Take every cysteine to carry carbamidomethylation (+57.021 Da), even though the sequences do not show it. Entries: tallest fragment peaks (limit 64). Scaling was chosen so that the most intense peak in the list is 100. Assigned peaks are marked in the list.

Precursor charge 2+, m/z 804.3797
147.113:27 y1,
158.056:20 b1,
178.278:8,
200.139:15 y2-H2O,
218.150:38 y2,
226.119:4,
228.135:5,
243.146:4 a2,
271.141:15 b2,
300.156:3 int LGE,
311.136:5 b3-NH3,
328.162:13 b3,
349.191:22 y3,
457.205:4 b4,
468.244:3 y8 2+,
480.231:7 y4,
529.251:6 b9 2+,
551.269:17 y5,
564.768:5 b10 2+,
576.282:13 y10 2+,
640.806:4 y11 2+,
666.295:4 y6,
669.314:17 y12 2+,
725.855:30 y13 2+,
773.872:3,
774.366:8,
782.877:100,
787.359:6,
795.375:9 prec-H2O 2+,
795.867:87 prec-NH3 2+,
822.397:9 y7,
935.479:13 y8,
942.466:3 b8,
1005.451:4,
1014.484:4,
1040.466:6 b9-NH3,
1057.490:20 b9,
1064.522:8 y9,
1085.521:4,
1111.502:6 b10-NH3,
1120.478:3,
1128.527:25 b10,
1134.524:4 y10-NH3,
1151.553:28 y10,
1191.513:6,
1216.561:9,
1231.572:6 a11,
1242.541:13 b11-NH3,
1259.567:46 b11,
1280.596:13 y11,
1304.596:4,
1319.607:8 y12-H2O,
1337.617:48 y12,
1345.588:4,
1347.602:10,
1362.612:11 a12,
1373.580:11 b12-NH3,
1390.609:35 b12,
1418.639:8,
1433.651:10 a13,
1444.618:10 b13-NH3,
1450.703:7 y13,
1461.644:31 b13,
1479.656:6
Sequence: [Carbamyl]-NLGESEIRDAMMAK (more likely than not)

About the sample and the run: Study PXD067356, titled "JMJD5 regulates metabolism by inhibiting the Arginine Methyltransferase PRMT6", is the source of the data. The study's record names Homo sapiens and Mus musculus. The sample: genotype: JMJD5 catalytically dead mutant. Enzyme: trypsin. Instrument: Orbitrap Fusion Lumos (fragmentation by HCD).